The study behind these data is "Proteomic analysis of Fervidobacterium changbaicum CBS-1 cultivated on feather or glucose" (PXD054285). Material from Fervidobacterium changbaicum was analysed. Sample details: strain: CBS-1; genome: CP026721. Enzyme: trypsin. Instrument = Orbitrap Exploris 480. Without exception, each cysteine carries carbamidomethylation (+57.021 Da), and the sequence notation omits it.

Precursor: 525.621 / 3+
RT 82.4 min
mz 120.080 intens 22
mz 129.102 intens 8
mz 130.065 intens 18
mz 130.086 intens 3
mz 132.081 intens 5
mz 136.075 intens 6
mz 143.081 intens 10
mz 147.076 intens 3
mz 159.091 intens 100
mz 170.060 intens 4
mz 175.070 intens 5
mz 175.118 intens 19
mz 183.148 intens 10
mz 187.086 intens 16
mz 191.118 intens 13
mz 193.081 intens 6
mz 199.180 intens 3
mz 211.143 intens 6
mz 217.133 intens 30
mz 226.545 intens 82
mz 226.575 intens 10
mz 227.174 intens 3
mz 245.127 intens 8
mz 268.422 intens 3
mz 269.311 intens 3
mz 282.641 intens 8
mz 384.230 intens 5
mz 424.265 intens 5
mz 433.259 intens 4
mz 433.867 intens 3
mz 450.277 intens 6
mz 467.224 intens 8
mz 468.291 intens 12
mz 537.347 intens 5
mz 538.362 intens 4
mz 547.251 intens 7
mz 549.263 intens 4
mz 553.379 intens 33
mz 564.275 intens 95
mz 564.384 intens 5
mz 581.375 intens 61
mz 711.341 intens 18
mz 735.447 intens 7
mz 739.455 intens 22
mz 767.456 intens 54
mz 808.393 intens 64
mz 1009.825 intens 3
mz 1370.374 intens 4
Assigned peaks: 175.12 = y(1)+ +R, 467.22 = y(3)+ +YE, 564.28 = y(4)+ +P, 282.64 = y(4)++, 711.34 = y(5)+ +F, 808.39 = y(6)+ +P, 468.29 = b(4)+, 581.38 = b(5)+ +L, 767.46 = b(6)+ +W, 384.23 = b(6)++, 547.25 = y(4)-NH3+, 450.28 = b(4)-H2O+, 553.38 = a(5)+, 739.46 = a(6)+, 183.15 = PI-CO internal, 211.14 = PI internal, 217.13 = PF-CO internal, 245.13 = PF internal, 120.08 = F immonium, 136.08 = Y immonium, 159.09 = W immonium
Plausible peptides:
#1 RPITLWPFPYER (99%)
Chemical formula: C77H111N19O17
Matched intensity: 71%
Cleavages seen: 7 of 11
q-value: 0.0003
Organism: Fervidobacterium changbaicum
Termini: one end was not made by the enzyme
Residues the ladder does not order: R1-T4, Y10-E11